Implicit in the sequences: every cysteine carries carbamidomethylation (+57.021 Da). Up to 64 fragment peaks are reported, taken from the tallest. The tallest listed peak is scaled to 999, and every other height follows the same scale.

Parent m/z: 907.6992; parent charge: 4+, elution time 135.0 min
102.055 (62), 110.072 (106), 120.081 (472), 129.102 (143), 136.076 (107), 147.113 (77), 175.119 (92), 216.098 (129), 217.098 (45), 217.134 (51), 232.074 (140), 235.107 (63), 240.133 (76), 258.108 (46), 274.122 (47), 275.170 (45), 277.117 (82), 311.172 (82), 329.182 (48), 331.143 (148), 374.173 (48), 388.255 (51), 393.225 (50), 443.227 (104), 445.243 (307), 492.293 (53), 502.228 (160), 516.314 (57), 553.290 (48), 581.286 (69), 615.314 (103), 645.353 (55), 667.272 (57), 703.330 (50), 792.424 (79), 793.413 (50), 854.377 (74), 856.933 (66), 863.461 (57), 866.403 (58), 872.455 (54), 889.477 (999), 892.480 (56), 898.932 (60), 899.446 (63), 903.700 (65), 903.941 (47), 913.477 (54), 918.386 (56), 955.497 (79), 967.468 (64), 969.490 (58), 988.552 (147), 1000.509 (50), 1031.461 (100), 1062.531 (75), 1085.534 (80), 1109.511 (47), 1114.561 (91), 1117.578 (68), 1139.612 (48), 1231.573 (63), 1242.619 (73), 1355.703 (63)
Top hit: ACVIHGTDLKDFTSEQIDEILQNHT(fo)EIVFAR
Est. probability: 85%
Alternatives: another sequence or form, 15%
Molecular formula: C158H247N43O53S | Matched intensity: 31% | Cleavages seen: 16 of 30 | Protein: Sodium/potassium-transporting ATPase subunit alpha-3 (Atp1a3, Q6PIC6) | Residues: 652-682 | Organism: Mus musculus | Observed mass: 3626.768 Da
Labelled peaks: 175.119 -> y1, 393.225 -> y3, 492.293 -> y4, 863.461 -> y7, 1000.509 -> y8, 1114.561 -> y9, 1242.619 -> y10, 1355.703 -> y11, 856.933 -> y14++, 913.477 -> y15++, 1085.534 -> y18++, 232.074 -> b2, 331.143 -> b3, 581.286 -> b5, 854.377 -> b8, 967.468 -> b9, 553.290 -> a5, 102.055 -> Imm-E, 110.072 -> Imm-H, 120.081 -> Imm-F

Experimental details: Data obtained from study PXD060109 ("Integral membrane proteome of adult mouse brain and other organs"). Sampled organism(s): Mus musculus. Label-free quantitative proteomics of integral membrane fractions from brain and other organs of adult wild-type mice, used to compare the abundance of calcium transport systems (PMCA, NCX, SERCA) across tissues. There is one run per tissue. Sample details: genotype: wild type; material: forebrain; extract: integral membrane fraction (carbonate-extracted); time: adult. Protease used: trypsin.